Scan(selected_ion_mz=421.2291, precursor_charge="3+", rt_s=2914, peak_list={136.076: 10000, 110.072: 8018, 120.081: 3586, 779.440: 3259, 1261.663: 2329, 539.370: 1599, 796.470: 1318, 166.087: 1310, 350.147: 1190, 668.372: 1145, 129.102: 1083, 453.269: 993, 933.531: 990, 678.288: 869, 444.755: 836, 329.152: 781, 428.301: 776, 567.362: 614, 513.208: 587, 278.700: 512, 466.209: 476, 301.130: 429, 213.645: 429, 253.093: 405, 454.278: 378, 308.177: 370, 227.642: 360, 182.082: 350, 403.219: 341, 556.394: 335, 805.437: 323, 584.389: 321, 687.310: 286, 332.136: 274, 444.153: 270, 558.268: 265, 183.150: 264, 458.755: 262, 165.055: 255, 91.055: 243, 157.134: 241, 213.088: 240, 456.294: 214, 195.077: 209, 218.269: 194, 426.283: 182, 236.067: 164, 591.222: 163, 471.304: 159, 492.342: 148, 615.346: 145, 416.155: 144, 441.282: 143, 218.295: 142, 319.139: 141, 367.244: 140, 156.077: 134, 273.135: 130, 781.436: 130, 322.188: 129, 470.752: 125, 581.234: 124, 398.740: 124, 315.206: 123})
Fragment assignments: y1 +F (166.087); y2 +Y (329.152); y3 +H (466.209); y4 +D (581.234); y5 +P (678.288); b4 (471.304); b5 +I (584.389); b7 +PD (796.470); b7^2+ (398.740); b8 +H (933.531); b3-NH3 (367.244); b4-NH3 (454.278); b4-NH3^2+ (227.642); b5-NH3 (567.362); b7-NH3 (779.440); b8-NH3^2+ (458.755); a5 (556.394); internal PD (213.088); internal DH (253.093); internal HY-CO (273.135); internal HY (301.130); internal PDH (350.147); internal DHY (416.155); internal VRSI (456.294); internal PDHY (513.208); H immonium (110.072); F immonium (120.081); Y immonium (136.076)
Likeliest peptide: KVRSIPDHYF
Probability: 99%
Could also be: none in contention
Monoisotopic mass: 1260.6615 Da
Matched intensity: 70%
Cleavages seen: 6 of 9
From protein: Interleukin-7 receptor subunit alpha (IL7R, P16871)
Position in protein: 204-213
Observed mass: 1260.665 Da
Residues whose order the peaks leave open: K1-S4

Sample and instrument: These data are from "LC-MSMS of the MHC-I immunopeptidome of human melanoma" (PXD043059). The analysed material came from Homo sapiens. Recorded for this sample: extract: MHC class I immunoprecipitated peptides. Peptides analyzed as is, no protease digest. MS/MS acquired on orbitrap.